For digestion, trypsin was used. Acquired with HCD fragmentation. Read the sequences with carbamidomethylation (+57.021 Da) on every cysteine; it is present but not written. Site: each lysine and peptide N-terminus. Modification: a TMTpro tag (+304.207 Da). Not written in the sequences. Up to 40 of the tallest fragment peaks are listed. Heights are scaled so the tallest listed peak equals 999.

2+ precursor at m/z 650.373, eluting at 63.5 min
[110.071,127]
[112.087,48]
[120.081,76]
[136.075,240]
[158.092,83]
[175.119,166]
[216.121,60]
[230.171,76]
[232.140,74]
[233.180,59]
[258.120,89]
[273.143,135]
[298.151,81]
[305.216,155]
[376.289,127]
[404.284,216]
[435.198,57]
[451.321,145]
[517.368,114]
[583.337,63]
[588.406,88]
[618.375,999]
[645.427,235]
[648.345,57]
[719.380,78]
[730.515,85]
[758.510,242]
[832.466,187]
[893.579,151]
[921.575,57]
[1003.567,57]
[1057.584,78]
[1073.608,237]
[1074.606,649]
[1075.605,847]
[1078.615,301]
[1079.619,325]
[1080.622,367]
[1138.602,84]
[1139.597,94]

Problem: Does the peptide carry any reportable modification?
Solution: Yes, the peptide has oxidation on M7.

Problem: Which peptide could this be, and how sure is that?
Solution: VLAGLYM[Oxidation]GR (confidence 99%)

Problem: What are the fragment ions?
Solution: 175.119 is y1 +R, 232.140 is y2 +G, 404.284 is b1 +V, 517.368 is b2 +L, 588.406 is b3 +A, 645.427 is b4 +G, 758.510 is b5 +L, 921.575 is b6 +Y, 158.092 is y1-NH3, 648.345 is y6-CH4SO, 719.380 is y7-CH4SO, 832.466 is y8-CH4SO, 376.289 is a1, 730.515 is a5, 893.579 is a6, 618.375 is prec-CH4SO++, 112.087 is immonium R-NH3, 136.075 is immonium Y, 305.216 is cleaved tag

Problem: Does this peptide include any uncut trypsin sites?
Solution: No.

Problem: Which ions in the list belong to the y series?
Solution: y1 and y2.

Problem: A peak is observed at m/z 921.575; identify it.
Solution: m/z 921.575 is identified as b6, representing the first 6 residues (VLAGLY), charge 1+.